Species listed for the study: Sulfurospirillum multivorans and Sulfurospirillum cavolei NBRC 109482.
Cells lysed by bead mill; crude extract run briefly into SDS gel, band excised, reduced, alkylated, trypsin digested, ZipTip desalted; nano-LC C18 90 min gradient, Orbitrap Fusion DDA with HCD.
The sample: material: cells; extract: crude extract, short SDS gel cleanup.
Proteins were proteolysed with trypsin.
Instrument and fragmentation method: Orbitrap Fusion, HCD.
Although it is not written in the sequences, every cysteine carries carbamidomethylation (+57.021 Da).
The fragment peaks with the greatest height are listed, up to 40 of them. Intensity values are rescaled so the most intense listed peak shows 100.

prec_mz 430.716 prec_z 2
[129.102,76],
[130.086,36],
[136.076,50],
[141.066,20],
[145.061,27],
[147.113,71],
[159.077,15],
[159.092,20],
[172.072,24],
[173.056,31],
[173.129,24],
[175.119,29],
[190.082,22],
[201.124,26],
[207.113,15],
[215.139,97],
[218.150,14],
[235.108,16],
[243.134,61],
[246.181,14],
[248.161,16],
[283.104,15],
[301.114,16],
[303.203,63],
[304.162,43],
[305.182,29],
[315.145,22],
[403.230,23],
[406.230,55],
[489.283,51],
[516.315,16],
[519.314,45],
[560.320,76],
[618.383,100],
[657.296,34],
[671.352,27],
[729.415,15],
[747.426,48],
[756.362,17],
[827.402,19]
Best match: DGQAWGVK
Match probability: 0.99
Alternatives: none in contention
PTMs: none | Formula: C38H57N11O12 | Share of listed intensity explained: 39% | Cleavages seen: 6 of 7 | Source protein: Porin (SMUL_3013, A0AA86DZD5) | Residues: 261-268 | Stretches of unproven order: D1-G2
Identified fragments:
y1	147.113
y2	246.181
y3	303.203
y4	489.283
y5	560.320
b2	173.056
b3	301.114
y1-18	129.102
y1-17	130.086
y6-17	671.352
b3-18	283.104
a2	145.061
AWG internal	315.145
W immonium	159.092
Probable co-eluting peptide: LEVLTGTK [z=2] - b2 243.134, y2 248.161, y3 305.182, y4 406.230, y5 519.314, y6 618.383, y7 747.426